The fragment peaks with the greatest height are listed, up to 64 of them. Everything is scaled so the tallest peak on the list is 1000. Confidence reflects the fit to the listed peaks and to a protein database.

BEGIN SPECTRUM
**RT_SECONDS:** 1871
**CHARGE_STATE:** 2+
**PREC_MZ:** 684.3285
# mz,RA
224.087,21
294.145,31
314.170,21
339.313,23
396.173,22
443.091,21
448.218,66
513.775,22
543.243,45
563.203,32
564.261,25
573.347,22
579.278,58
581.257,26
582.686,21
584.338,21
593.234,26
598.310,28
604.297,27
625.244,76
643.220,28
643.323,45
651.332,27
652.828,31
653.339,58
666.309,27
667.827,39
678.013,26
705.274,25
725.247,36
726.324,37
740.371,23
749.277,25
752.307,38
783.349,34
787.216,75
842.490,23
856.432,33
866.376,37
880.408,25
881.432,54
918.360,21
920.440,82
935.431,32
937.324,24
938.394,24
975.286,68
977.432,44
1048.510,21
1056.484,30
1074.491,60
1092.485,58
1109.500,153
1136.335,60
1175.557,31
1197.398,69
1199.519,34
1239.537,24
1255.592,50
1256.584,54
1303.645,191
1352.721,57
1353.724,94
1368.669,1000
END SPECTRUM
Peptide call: KFGDPVVQ[+0.9840]SDM[+15.9949]K [50%]; or none of these [50%]
Observed mass: 1366.642 Da
Peak annotations: 294.145 = y2, 448.218 = b4, 625.244 = y5, 856.432 = y8-CH4SO, 920.440 = y8, 1056.484 = b10-H2O, 1074.491 = b10, 1092.485 = y10, 1239.537 = y11

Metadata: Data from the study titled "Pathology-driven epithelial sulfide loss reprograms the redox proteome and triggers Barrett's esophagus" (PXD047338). The analysed material came from Homo sapiens. Conditions of this sample: material: esophageal biopsy. Digestion protease: trypsin. Source instrument: timsTOF Pro 2.